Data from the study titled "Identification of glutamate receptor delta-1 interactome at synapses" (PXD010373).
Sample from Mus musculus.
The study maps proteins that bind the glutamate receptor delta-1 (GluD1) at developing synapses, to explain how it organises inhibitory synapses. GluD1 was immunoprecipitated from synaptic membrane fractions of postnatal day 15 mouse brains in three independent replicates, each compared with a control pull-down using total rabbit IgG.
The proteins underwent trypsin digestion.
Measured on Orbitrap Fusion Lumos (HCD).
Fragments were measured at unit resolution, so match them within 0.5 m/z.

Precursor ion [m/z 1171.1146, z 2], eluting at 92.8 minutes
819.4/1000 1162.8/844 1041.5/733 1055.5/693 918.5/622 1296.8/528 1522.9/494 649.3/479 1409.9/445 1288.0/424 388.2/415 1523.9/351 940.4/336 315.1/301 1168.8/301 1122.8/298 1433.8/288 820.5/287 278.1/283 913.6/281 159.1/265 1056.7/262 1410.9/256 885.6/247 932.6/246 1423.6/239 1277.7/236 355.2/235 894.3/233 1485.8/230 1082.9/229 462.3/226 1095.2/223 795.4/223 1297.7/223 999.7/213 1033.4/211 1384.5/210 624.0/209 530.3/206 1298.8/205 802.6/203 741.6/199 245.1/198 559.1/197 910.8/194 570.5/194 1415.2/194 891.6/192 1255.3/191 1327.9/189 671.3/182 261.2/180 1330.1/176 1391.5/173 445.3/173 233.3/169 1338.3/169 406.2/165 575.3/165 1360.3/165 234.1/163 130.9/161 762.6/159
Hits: {"IFSNLEDILQLHVGLNEQMK": 0.99}
Modified residues: none | Matched intensity: 48% | Bond coverage: 12 of 19 | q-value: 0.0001 | Protein: Rho guanine nucleotide exchange factor 12 (Arhgef12, Q8R4H2) | Location: 831-850 | Species: Mus musculus | Residues the ladder does not order: I1-F2, S3-N4, E6-D7, V13-L15, N16-E17, M19-K20
Annotation: 233.3 -> a_2, 261.2 -> b_2, 278.1 -> y_2, 388.2 -> y_3-18, 406.2 -> y_3, 445.3 -> b_4-17, 462.3 -> b_4, 575.3 -> b_5, 649.3 -> y_5, 819.4 -> b_7 or y_7, 918.5 -> y_8, 932.6 -> b_8, 940.4 -> y_16^2, 1041.5 -> y_18^2, 1055.5 -> y_9, 1056.7 -> y_9 13C, 1168.8 -> y_10, 1296.8 -> y_11, 1297.7 -> y_11 13C, 1409.9 -> y_12, 1410.9 -> y_12 13C, 1522.9 -> y_13, 1523.9 -> y_13 13C